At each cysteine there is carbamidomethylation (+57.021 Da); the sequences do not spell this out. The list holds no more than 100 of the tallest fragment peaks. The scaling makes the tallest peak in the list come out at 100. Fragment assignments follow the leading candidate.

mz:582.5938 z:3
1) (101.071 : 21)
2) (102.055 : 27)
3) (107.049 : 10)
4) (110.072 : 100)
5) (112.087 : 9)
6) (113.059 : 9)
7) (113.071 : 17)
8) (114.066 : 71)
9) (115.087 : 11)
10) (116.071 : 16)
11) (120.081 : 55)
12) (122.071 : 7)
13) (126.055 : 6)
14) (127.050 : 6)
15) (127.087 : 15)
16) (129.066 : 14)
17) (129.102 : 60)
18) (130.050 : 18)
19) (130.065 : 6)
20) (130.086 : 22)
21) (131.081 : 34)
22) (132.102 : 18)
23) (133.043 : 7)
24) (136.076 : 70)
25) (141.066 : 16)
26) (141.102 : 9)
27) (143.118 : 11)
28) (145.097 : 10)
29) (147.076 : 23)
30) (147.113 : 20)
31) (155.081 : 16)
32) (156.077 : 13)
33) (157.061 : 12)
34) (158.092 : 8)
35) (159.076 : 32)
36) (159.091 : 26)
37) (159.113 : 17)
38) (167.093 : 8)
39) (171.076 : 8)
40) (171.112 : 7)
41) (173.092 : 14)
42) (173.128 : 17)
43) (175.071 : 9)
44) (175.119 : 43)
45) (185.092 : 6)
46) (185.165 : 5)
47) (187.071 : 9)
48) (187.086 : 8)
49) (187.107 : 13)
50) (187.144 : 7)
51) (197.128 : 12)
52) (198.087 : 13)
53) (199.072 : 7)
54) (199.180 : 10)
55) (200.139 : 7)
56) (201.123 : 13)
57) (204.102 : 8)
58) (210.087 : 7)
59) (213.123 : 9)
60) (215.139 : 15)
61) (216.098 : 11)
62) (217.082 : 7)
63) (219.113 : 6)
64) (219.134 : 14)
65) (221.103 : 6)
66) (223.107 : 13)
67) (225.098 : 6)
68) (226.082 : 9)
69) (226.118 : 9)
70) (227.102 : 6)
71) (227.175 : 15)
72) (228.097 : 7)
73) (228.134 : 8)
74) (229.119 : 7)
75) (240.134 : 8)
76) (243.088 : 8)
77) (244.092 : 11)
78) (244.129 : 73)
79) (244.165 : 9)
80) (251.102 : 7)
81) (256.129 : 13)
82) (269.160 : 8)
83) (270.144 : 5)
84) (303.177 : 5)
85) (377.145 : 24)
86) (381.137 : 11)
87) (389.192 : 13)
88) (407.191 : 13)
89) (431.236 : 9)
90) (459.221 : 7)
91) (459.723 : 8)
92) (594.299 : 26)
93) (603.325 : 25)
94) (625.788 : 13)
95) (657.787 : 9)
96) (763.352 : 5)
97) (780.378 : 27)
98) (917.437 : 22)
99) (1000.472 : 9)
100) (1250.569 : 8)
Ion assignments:
175.119  y1 +R
303.177  y2 +Q
431.236  y3 +Q
594.299  y4 +Y
780.378  y5 +W
917.437  y6 +H
459.221  y6^2
657.787  y9^2 +SYM[Oxidation]
159.076  b2 +AS
158.092  y1-NH3
763.352  y5-NH3
1000.472  y7-CH4SO
1250.569  y9-CH4SO
625.788  y9-CH4SO^2
141.066  b2-H2O
228.097  b3-H2O
131.081  a2
101.071  immonium Q
110.072  immonium H
112.087  immonium R-NH3
136.076  immonium Y
159.091  immonium W
459.723  y6^2 isotope
Top candidate: ASSSVSYM[Oxidation]HWYQQR - firm
PTMs: oxidation on M8
Molecular formula: C76H108N22O24S
Calculated mass: 1744.7628 Da
Bond coverage: 8 of 13
From protein: Ig-like domain-containing protein (A0ABK0LPM5)
Residues: 25-38
Organism: Rattus norvegicus
Cleavage: one end was not made by the enzyme

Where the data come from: The sample derives from Rattus norvegicus. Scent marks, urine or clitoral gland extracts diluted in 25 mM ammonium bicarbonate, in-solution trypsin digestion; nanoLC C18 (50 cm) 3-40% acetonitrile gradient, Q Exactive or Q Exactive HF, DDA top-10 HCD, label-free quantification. Recorded for this sample: method: nanoLC-MS/MS, data-dependent acquisition, label-free. Protein digestion was performed with trypsin.